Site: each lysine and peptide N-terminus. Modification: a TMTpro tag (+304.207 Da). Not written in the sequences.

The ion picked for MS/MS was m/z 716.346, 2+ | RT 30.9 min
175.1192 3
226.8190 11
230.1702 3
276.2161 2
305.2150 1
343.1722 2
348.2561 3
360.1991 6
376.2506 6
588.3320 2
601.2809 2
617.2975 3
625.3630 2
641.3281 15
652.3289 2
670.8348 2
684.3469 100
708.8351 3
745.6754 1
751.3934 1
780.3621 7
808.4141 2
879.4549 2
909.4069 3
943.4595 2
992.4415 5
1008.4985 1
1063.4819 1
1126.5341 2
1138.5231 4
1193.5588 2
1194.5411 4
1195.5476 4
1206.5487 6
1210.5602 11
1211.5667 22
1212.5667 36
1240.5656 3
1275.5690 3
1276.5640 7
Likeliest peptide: AM(+15.99)EYGAENAR
Confidence: highly likely
Modified residues: oxidation on M2; Chemical formula: C53[13C]7H95N15[15N]2O21S; Explained intensity: 50%; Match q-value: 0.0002
Labelled peaks:
175.1192 y1
305.2150 tag ion
343.1722 y3-NH3
348.2561 a1
360.1991 y3
376.2506 b1
588.3320 b3-CH4SO
617.2975 y6
652.3289 b3
684.3469 p-CH4SO²⁺
751.3934 b4-CH4SO
780.3621 y7
808.4141 b5-CH4SO
879.4549 b6-CH4SO
909.4069 y8
943.4595 b6
992.4415 y9-CH4SO
1008.4985 b7-CH4SO

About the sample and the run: Protein digestion was performed with trypsin. The mass spectrometer used for acquisition was Orbitrap Fusion Lumos.